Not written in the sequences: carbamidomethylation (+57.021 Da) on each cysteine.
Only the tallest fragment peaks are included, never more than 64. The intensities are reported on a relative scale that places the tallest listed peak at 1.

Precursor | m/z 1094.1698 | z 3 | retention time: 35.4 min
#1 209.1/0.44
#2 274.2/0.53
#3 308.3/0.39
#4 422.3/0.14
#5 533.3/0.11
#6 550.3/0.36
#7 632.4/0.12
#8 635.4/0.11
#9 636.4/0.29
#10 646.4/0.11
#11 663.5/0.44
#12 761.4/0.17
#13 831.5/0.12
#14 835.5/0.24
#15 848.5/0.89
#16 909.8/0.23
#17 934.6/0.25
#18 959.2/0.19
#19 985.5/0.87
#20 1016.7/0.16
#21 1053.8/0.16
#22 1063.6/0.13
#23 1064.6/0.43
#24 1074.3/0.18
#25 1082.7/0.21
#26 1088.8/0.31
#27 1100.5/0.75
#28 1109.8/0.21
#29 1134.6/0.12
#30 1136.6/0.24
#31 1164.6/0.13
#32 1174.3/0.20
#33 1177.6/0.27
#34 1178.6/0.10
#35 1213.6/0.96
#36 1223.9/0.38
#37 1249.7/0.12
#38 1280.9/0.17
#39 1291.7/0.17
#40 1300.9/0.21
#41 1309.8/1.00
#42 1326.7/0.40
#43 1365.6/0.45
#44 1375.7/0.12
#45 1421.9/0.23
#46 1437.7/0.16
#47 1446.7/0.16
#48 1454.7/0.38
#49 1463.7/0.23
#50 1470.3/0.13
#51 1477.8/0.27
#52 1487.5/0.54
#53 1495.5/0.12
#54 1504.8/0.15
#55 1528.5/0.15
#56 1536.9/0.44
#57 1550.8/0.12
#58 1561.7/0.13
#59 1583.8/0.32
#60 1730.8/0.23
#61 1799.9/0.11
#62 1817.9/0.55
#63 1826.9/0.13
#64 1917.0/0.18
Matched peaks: 274.2 -> y2 +VR, 632.4 -> y5 +END, 761.4 -> y6 +E, 848.5 -> y7 +S, 985.5 -> y8 +H, 1100.5 -> y9 +D, 1213.6 -> y10 +L, 1326.7 -> y11 +I, 1454.7 -> y12 +Q, 1583.8 -> y13 +E, 1730.8 -> y14 +F, 1817.9 -> y15 +S, 909.8 -> y15²⁺, 1917.0 -> y16 +V, 959.2 -> y16²⁺, 1016.7 -> y17²⁺ +D, 1074.3 -> y18²⁺ +D, 1109.8 -> y19²⁺ +A, 1174.3 -> y20²⁺ +E, 1223.9 -> y21²⁺ +V, 1309.8 -> y23²⁺ +GD, 1487.5 -> y26²⁺ +NQI, 1536.9 -> y27²⁺ +V, 209.1 -> b2 +AH, 308.3 -> b3 +V, 422.3 -> b4 +N, 550.3 -> b5 +Q, 663.5 -> b6 +I, 835.5 -> b8 +GD, 934.6 -> b9 +V, 1063.6 -> b10 +E, 1134.6 -> b11 +A, 1249.7 -> b12 +D, 1463.7 -> b14 +DV, 1550.8 -> b15 +S, 1826.9 -> b17 +FE, 831.5 -> y7-NH3, 533.3 -> b5-NH3, 646.4 -> b6-NH3, 635.4 -> a6, 1437.7 -> y12-NH3 or b26-H2O²⁺, 1446.7 -> b26²⁺ or b14-NH3
Top candidate: AHVNQIGDVEADDVSFEQILDHSEENDVR - confident
Error: -1.2 ppm | Explained intensity: 75% | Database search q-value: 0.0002 | Precursor neutral mass: 3279.488 Da | Order not shown by the fragments: A1-H2, G7-D8, E25-D27, V28-R29

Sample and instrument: Conditions of this sample: run type: fraction series; organism: Candidatus Nanohaloarchaeum antarcticus with Halorubrum lacusprofundi (enrichment co-culture); material: cells (whole cell protein extract); extract: SDS-PAGE gel slice, in-gel trypsin digest; fraction: gel slice 52-95 kDa. The digest was prepared with trypsin. Data acquired on Orbitrap Fusion Lumos. Low-resolution MS/MS; allow 0.5 m/z on fragment masses.